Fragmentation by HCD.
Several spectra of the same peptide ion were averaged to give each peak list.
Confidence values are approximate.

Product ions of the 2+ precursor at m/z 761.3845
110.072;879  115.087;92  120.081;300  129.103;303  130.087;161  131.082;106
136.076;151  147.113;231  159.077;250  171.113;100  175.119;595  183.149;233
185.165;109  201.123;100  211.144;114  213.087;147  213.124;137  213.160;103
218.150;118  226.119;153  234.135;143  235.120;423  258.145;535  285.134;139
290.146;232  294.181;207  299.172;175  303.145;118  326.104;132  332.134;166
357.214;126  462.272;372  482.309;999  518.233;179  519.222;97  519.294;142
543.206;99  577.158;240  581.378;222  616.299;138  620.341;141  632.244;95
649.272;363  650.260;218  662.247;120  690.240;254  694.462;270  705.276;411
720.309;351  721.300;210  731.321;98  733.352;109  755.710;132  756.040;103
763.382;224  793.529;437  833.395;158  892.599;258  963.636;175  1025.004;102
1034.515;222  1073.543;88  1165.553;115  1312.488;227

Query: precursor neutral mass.
Take the m/z, subtract 1.00728, multiply what remains by 2, and you get 1520.754 Da.

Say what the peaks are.
immonium F = 120.081; y1-H2O+ = 129.103; y1-NH3+ = 130.087; a2+ = 131.082; y1+ = 147.113; b2+ = 159.077; y2-NH3+ = 201.123; y2+ = 218.150; b3+ = 258.145; b4+ = 357.214; y4+ = 462.272; y9+ = 1034.515; y10+ = 1165.553

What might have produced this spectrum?
  SAVVMTQDDLPFAK	99%

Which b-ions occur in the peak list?
b2, b3 and b4.

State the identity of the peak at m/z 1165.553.
m/z 1165.553: y10+, the last 10 residues (MTQDDLPFAK), charge 1+.

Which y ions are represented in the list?
y1, y2, y4, y9 and y10.